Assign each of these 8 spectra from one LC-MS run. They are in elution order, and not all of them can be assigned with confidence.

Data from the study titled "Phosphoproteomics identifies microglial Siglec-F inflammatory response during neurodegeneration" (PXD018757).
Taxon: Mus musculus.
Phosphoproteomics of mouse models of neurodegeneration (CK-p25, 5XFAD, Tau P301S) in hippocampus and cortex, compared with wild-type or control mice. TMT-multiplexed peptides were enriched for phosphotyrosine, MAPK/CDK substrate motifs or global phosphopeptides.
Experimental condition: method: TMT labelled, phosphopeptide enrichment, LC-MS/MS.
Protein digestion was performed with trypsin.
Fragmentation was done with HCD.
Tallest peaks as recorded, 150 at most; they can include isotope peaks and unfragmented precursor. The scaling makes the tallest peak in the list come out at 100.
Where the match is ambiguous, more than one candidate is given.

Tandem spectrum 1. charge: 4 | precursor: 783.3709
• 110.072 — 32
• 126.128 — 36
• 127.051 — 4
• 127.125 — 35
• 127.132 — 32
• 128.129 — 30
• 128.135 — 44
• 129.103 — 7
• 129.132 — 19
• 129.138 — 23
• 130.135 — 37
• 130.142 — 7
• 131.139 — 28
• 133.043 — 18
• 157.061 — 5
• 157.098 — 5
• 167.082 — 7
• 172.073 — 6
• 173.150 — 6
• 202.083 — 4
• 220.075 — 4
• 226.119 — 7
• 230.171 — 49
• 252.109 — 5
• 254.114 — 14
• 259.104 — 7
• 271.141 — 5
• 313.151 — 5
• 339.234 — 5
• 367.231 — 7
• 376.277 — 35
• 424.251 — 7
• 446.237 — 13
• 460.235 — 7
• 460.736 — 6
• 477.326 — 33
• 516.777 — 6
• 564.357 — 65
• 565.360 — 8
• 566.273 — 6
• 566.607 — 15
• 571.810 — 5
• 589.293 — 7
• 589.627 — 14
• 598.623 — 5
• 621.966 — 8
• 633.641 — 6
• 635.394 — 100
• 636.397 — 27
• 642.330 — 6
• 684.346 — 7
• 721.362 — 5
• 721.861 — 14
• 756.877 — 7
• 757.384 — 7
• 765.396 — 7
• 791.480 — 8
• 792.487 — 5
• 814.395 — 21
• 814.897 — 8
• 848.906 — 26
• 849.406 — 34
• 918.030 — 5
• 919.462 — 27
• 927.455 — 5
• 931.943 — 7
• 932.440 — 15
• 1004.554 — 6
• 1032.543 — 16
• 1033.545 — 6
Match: [+229.1629]-HGPSSSHIHNTGADS[+79.9663]PSC[+57.0215]SNGVASTK[+229.1629]
Conf.: high, 95%
Lower-ranked matches: none
Molecular formula: C119[13C]8H203N38[15N]2O48PS
Share of listed intensity explained: 85%
Bonds covered: 13 of 25
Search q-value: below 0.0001
From protein: Ran-binding protein 10 (Ranbp10, Q6VN19)
Residues: 372-397
Taxon: Mus musculus
What each peak is: 110.07 = imm(H), 126.13 = reporter, 127.13 = reporter, 127.13 = reporter, 128.13 = reporter, 128.14 = reporter, 129.10 = internal GV-28, 129.13 = reporter, 129.14 = reporter, 130.14 = reporter, 130.14 = reporter, 131.14 = reporter, 133.04 = imm(C(cam)), 157.10 = internal GV, 172.07 = internal NG, 202.08 = internal SN, 230.17 = cleaved tag, 252.11 = internal HN, 259.10 = internal SNG, 271.14 = internal NGV, 339.23 = a1, 367.23 = b1, 376.28 = y1, 424.25 = b2, 460.24 = b7^2+, 460.74 = b7^2+ 13C, 477.33 = y2, 516.78 = b8^2+, 564.36 = y3, 565.36 = y3 13C, 635.39 = y4, 636.40 = y4 13C, 642.33 = b10^2+, 684.35 = b11-17^2+, 721.36 = b12^2+, 756.88 = b13^2+, 757.38 = b13^2+ 13C, 791.48 = y6, 792.49 = y6 13C, 814.40 = b14^2+, 814.90 = b14^2+ 13C, 848.91 = b15-98^2+, 849.41 = b15-98^2+ 13C, 919.46 = b7, 932.44 = y17-98^2+, 1004.55 = a8, 1032.54 = b8, 1033.55 = b8 13C

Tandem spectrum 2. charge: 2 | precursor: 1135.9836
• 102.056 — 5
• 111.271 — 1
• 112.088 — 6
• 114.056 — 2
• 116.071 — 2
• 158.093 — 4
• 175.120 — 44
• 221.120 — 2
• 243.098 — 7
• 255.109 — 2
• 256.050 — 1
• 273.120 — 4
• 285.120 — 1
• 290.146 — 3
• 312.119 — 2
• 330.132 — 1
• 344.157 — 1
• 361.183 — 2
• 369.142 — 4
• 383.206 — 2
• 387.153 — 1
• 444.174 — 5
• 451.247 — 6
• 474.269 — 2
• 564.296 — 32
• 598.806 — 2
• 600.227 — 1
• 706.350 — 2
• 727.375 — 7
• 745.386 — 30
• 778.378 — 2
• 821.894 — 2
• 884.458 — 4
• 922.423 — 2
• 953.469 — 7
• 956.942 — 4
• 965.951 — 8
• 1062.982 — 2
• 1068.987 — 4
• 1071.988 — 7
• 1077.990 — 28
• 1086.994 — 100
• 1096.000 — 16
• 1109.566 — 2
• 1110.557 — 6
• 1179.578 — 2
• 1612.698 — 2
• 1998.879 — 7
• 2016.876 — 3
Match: [+42.0106]-AESGGSSGSSQS[+79.9663]PERPSSLADR
Conf.: very high, 98%
Lower-ranked matches: none
Molecular formula: C85H140N29O42P
Share of listed intensity explained: 69%
Bonds covered: 10 of 21
From protein: Kelch-like protein 26 (Klhl26, Q8BGY4)
Residues: 2-23
Taxon: Mus musculus
What each peak is: 102.06 = imm(E), 112.09 = imm(R-17), 114.06 = b1, 158.09 = y1-17, 175.12 = y1, 243.10 = b2, 273.12 = y2-17, 290.15 = y2, 312.12 = b3-18, 330.13 = b3, 344.16 = y3-17, 361.18 = y3, 369.14 = b4-18, 383.21 = internal PER, 387.15 = b4, 444.17 = b5, 474.27 = y4, 598.81 = y11-98^2+, 600.23 = b7-18, 706.35 = y13-98^2+, 727.38 = y7-18, 745.39 = y7, 778.38 = y15-98^2+, 821.89 = y16-98^2+, 884.46 = y8-17, 965.95 = y20-98^2+, 1086.99 = precursor-98^2+, 1109.57 = y10-18, 1110.56 = y10-17, 1612.70 = b17-98, 1998.88 = b21-98

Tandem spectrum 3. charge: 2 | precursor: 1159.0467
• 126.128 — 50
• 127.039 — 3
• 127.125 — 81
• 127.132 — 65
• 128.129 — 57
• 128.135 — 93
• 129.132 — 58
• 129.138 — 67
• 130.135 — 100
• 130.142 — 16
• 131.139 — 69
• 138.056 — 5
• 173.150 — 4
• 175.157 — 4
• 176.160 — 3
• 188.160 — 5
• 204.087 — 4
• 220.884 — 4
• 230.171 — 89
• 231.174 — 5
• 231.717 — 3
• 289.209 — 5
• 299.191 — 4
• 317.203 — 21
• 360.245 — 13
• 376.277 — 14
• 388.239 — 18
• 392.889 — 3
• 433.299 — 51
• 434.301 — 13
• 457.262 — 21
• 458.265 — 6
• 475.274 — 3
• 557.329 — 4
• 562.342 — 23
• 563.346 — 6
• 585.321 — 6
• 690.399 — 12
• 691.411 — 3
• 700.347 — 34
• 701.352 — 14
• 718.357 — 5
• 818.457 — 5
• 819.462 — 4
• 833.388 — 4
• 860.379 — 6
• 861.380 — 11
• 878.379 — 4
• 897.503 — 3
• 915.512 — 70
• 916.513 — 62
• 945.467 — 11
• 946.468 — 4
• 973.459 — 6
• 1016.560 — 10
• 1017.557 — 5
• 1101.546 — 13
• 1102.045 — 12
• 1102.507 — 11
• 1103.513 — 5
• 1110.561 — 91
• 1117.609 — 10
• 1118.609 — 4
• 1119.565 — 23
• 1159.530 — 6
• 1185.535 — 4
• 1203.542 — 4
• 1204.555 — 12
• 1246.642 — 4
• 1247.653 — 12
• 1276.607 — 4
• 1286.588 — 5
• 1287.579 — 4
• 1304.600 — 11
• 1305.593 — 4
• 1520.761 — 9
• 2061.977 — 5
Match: [+229.1629]-SAS[+79.9663]QDC[+57.0215]IETTPGAQEGK[+229.1629]
Conf.: very high, 98%
Lower-ranked matches: none
Molecular formula: C86[13C]8H156N23[15N]2O38PS
Share of listed intensity explained: 81%
Bonds covered: 11 of 16
From protein: Amyloid-beta A4 precursor protein-binding family A member 2 (Apba2, P98084)
Residues: 479-495
Taxon: Mus musculus
What each peak is: 126.13 = reporter, 127.13 = reporter, 127.13 = reporter, 128.13 = reporter, 128.14 = reporter, 129.13 = reporter, 129.14 = reporter, 130.14 = reporter, 130.14 = reporter, 131.14 = reporter, 230.17 = cleaved tag, 231.17 = cleaved tag 13C, 289.21 = a1, 317.20 = b1, 360.25 = a2, 376.28 = y1, 388.24 = b2, 433.30 = y2, 434.30 = y2 13C, 457.26 = b3-98, 458.27 = b3-98 13C, 562.34 = y3, 563.35 = y3 13C, 585.32 = b4-98, 690.40 = y4, 700.35 = b5-98, 701.35 = b5-98 13C, 818.46 = y6, 819.46 = y6 13C, 860.38 = b6-98, 897.50 = y7-18, 915.51 = y7, 916.51 = y7 13C, 973.46 = b7-98, 1016.56 = y8, 1017.56 = y8 13C, 1102.51 = b8-98, 1103.51 = b8-98 13C, 1117.61 = y9, 1118.61 = y9 13C, 1246.64 = y10, 1304.60 = b10-98, 1305.59 = b10-98 13C

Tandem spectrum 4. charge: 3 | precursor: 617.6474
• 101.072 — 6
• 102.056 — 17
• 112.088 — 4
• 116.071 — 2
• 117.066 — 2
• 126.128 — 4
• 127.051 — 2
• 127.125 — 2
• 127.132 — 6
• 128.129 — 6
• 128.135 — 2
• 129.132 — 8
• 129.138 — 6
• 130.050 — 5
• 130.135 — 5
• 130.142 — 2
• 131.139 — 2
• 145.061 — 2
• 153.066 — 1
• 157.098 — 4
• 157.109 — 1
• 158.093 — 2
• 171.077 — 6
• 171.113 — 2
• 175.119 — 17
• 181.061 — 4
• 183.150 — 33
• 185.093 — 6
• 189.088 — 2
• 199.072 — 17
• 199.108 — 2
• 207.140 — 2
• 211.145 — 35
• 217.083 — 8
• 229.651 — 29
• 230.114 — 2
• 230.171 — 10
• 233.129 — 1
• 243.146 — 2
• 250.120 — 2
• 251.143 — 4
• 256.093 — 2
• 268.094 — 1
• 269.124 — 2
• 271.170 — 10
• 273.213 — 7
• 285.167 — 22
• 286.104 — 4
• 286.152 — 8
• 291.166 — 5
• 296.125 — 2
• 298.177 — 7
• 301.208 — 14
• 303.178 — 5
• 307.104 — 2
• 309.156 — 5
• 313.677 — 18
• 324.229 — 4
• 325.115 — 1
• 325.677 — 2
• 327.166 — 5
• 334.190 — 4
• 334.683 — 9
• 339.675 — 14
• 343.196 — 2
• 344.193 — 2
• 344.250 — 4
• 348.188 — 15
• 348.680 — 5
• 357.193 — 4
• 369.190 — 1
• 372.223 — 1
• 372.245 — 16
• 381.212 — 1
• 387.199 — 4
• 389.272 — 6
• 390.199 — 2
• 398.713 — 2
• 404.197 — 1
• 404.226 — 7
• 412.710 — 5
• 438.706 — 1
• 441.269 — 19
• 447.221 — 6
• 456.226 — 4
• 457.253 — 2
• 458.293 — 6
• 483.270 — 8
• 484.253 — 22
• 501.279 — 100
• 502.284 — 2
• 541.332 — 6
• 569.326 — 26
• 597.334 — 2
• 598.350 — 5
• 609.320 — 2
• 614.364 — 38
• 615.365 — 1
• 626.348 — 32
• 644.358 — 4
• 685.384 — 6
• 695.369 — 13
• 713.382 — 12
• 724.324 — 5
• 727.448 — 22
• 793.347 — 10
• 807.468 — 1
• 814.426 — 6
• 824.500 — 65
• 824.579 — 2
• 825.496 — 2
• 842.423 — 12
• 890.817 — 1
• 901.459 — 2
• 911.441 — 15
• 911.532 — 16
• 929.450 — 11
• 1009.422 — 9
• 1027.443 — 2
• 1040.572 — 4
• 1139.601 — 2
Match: [+229.1629]-AAS[+79.9663]QGSESPLLPTQR
Conf.: very high, 99%
Lower-ranked matches: none
Molecular formula: C72[13C]4H129N21[15N]O29P
Share of listed intensity explained: 74%
Bonds covered: 12 of 14
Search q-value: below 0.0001
From protein: SH3 and PX domain-containing protein 2A (Sh3pxd2a, O89032)
Residues: 1027-1041
Taxon: Mus musculus
What each peak is: 101.07 = imm(Q), 102.06 = imm(E), 112.09 = imm(R-17), 117.07 = internal GS-28, 126.13 = reporter, 127.05 = internal GS-18, 127.13 = reporter, 127.13 = reporter, 128.13 = reporter, 128.14 = reporter, 129.13 = reporter, 129.14 = reporter, 130.14 = reporter, 130.14 = reporter, 131.14 = reporter, 145.06 = internal GS, 157.10 = internal SP-28, 157.11 = y1-18, 158.09 = y1-17, 171.11 = internal PT-28, 175.12 = y1, 183.15 = internal PL-28, 185.09 = internal SP, 189.09 = internal SE-28, 199.07 = internal SE-18, 199.11 = internal PT, 211.15 = internal PL, 217.08 = internal SE, 230.11 = internal TQ, 230.17 = cleaved tag, 251.14 = y4^2+, 273.21 = a1, 285.17 = y2-18, 286.15 = y2-17, 298.18 = internal SPL, 301.21 = b1, 303.18 = y2, 309.16 = internal PTQ-18, 324.23 = internal PLL, 327.17 = internal PTQ, 344.25 = a2, 372.25 = b2, 387.20 = y3-17, 404.23 = y3, 441.27 = b3-98, 483.27 = y4-18, 484.25 = y4-17, 501.28 = y4, 502.28 = y4 13C, 569.33 = b4-98, 597.33 = y5-17, 614.36 = y5, 615.37 = y5 13C, 626.35 = b5-98, 713.38 = b6-98, 724.32 = b5, 727.45 = y6, 793.35 = b6-18, 807.47 = y7-17, 824.50 = y7, 825.50 = y7 13C, 842.42 = b7-98, 911.53 = y8, 929.45 = b8-98, 1009.42 = b8-18, 1040.57 = y9, 1139.60 = b10-98

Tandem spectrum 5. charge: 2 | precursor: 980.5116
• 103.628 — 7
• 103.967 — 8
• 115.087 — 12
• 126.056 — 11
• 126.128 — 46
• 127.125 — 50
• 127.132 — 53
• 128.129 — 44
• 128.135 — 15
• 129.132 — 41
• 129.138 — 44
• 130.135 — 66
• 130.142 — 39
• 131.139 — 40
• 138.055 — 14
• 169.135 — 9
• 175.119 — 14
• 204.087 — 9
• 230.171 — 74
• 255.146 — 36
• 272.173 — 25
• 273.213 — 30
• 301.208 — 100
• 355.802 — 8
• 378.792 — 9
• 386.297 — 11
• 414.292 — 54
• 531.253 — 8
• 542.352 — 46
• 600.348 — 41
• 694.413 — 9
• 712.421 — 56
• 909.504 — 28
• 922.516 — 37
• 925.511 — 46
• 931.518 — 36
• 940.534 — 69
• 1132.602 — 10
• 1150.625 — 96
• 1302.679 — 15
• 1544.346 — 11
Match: [+229.1629]-ALQTS[+79.9663]PQPVEGTGLPR
Conf.: high, 90%
Lower-ranked matches: [+229.1629]-ALQT[+79.9663]SPQPVEGTGLPR - very low, 10%
The site of the modification is ambiguous.
Molecular formula: C79[13C]4H140N22[15N]O29P
Share of listed intensity explained: 80%
Bonds covered: 8 of 15
From protein: Inositol hexakisphosphate and diphosphoinositol-pentakisphosphate kinase 1 (Ppip5k1, A2ARP1)
Residues: 955-970
Taxon: Mus musculus
What each peak is, taking the likeliest candidate: 126.13 = reporter, 127.13 = reporter, 127.13 = reporter, 128.13 = reporter, 128.14 = reporter, 129.13 = reporter, 129.14 = reporter, 130.14 = reporter, 130.14 = reporter, 131.14 = reporter, 175.12 = y1, 230.17 = cleaved tag, 255.15 = y2-17, 272.17 = y2, 273.21 = a1, 301.21 = b1, 386.30 = a2, 414.29 = b2, 542.35 = b3, 600.35 = y6, 712.42 = b5-98, 925.51 = y9, 931.52 = precursor-98^2+, 1150.63 = y11

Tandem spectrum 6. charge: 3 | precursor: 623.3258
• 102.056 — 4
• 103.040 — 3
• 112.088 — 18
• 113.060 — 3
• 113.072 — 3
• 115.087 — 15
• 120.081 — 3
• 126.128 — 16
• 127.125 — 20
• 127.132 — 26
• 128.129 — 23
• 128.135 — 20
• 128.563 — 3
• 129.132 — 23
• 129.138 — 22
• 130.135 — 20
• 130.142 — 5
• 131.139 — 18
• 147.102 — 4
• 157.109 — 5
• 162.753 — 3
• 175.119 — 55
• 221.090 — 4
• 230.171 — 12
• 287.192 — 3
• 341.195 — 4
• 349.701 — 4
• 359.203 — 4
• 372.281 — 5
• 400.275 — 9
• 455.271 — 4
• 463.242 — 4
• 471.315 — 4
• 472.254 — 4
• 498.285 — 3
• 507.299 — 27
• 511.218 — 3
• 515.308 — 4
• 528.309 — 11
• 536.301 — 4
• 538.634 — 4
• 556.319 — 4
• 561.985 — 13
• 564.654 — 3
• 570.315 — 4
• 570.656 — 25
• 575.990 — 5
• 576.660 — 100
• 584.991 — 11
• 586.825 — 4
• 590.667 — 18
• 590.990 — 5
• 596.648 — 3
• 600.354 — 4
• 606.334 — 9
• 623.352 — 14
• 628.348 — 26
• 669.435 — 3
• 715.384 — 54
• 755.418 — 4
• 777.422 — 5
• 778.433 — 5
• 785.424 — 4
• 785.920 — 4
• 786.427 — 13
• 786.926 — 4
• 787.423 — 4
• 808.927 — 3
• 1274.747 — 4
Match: [+229.1629]-GLAEDVTRTT[+79.9663]PSRR
Conf.: high, 90%
Lower-ranked matches: [+229.1629]-GLAEDVT[+79.9663]RTTPSRR - very low, 5%
The site of the modification is ambiguous.
Molecular formula: C71[13C]4H132N24[15N]O28P
Share of listed intensity explained: 57%
Bonds covered: 9 of 13
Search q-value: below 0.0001
From protein: Paralemmin-1 (Palm, Q9Z0P4)
Residues: 257-270
Taxon: Mus musculus
What each peak is, taking the likeliest candidate: 102.06 = imm(E), 112.09 = imm(R-17), 126.13 = reporter, 127.13 = reporter, 127.13 = reporter, 128.13 = reporter, 128.14 = reporter, 129.13 = reporter, 129.14 = reporter, 130.14 = reporter, 130.14 = reporter, 131.14 = reporter, 157.11 = y1-18, 175.12 = y1, 230.17 = cleaved tag, 287.19 = b1, 341.20 = internal PSR, 359.20 = internal TRT, 372.28 = a2, 400.28 = b2, 471.32 = b3, 472.25 = internal DVTR, 498.29 = y4-17, 515.31 = y4, 528.31 = y9-98^2+, 536.30 = b8^2+, 586.83 = b9^2+, 590.67 = precursor-98^3+, 600.35 = b4, 628.35 = b10-98^2+, 715.38 = b5

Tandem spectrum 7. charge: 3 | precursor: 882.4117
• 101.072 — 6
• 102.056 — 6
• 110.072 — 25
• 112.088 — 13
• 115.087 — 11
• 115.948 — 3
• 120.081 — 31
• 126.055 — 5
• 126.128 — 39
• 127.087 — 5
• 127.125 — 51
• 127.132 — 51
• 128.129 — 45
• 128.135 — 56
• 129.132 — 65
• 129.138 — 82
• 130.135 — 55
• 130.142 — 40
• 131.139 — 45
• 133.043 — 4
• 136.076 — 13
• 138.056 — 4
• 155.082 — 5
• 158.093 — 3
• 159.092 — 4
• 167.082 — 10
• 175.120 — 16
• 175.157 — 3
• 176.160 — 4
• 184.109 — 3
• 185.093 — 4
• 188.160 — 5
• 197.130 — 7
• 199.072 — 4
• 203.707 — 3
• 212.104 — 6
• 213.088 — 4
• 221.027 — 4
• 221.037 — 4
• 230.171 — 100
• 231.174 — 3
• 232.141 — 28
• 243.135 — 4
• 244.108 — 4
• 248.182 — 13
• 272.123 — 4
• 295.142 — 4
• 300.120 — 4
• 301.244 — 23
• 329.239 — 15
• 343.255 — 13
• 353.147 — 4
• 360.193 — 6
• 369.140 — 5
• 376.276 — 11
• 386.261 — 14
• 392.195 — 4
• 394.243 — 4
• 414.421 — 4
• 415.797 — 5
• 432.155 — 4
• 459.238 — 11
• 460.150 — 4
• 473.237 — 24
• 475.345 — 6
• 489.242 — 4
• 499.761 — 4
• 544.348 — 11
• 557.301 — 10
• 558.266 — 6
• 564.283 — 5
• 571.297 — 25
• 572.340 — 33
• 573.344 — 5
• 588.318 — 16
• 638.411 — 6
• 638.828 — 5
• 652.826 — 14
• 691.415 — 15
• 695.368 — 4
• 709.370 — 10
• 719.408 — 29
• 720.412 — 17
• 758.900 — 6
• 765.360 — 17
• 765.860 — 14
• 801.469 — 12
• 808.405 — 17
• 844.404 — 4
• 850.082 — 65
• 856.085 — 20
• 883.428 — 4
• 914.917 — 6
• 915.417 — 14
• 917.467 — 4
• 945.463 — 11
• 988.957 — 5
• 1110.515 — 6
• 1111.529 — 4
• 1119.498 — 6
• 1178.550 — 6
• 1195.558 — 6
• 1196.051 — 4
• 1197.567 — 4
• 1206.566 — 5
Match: [+229.1629]-VGWFPSDC[+57.0215]LEEVANRS[+79.9663]QEGR
Conf.: very high, 99%
Lower-ranked matches: none
Molecular formula: C107[13C]4H171N31[15N]O39PS
Share of listed intensity explained: 64%
Bonds covered: 8 of 19
From protein: SH3 and multiple ankyrin repeat domains protein 1 (Shank1, D3YZU1)
Residues: 600-619
Taxon: Mus musculus
What each peak is: 101.07 = imm(Q), 102.06 = imm(E), 112.09 = imm(R-17), 120.08 = imm(F), 126.13 = reporter, 127.13 = reporter, 127.13 = reporter, 128.13 = reporter, 128.14 = reporter, 129.13 = reporter, 129.14 = reporter, 130.14 = reporter, 130.14 = reporter, 131.14 = reporter, 133.04 = imm(C(cam)), 158.09 = y1-17, 159.09 = imm(W), 175.12 = y1, 230.17 = cleaved tag, 231.17 = cleaved tag 13C, 232.14 = y2, 300.12 = internal PSD, 301.24 = a1, 329.24 = b1, 386.26 = b2, 460.15 = internal PSDC[+57.0215], 489.24 = y4, 499.76 = y9-98^2+, 544.35 = a3, 558.27 = y5-98, 564.28 = y10-98^2+, 572.34 = b3, 573.34 = b3 13C, 691.42 = a4, 719.41 = b4, 720.41 = b4 13C, 765.36 = y13-98^2+, 765.86 = y13-98^2+ 13C, 914.92 = y16-98^2+, 1178.55 = b8

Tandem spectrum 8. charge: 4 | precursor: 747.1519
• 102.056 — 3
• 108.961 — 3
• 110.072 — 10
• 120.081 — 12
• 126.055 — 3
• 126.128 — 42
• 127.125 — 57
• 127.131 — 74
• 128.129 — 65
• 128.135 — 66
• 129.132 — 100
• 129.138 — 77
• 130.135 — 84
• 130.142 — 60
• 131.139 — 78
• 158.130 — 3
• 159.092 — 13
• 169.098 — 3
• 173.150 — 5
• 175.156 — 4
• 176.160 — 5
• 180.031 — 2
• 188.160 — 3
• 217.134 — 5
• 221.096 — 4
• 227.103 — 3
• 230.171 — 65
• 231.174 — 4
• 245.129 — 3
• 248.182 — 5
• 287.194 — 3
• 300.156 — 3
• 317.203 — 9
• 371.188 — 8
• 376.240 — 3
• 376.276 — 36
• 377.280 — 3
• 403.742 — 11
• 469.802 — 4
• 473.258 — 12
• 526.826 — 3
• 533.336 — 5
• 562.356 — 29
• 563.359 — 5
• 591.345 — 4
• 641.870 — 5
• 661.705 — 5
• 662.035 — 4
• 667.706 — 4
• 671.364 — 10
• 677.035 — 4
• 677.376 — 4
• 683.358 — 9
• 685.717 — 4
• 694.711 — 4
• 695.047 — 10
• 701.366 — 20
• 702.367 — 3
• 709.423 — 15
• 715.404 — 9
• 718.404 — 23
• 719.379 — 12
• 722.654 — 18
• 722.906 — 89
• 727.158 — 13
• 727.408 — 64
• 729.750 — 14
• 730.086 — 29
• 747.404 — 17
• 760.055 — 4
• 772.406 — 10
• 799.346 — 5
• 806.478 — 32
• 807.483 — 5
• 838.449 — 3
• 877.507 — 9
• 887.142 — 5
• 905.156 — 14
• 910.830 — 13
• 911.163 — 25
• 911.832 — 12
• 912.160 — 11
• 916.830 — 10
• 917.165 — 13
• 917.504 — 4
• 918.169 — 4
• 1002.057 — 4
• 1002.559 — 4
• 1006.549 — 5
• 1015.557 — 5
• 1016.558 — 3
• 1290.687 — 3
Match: [+229.1629]-SS[+79.9663]SLDALGPARK[+229.1629]EEEAPFWK[+229.1629]
Conf.: low, 50%
Lower-ranked matches: [+229.1629]-SSS[+79.9663]LDALGPARK[+229.1629]EEEAPFWK[+229.1629] - low, 50%
The site of the modification is ambiguous.
From protein: Uncharacterized protein C1orf198 homolog (Q8C3W1)
Residues: 174-193
Taxon: Mus musculus
What each peak is, taking the likeliest candidate: 102.06 = imm(E), 120.08 = imm(F), 126.13 = reporter, 127.13 = reporter, 127.13 = reporter, 128.13 = reporter, 128.14 = reporter, 129.13 = reporter, 129.14 = reporter, 130.14 = reporter, 130.14 = reporter, 131.14 = reporter, 159.09 = imm(W), 230.17 = cleaved tag, 231.17 = cleaved tag 13C, 300.16 = internal LDA, 317.20 = b1, 376.28 = y1, 377.28 = y1 13C, 403.74 = y4^2+, 473.26 = b3-98, 562.36 = y2, 563.36 = y2 13C, 701.37 = b5-98, 702.37 = b5-98 13C, 709.42 = y3, 722.65 = precursor-98^4+, 729.75 = y15^3+, 730.09 = y15^3+ 13C, 772.41 = b6-98, 799.35 = b5, 806.48 = y4, 807.48 = y4 13C, 877.51 = y5, 1002.06 = y13^2+, 1002.56 = y13^2+ 13C, 1006.55 = y6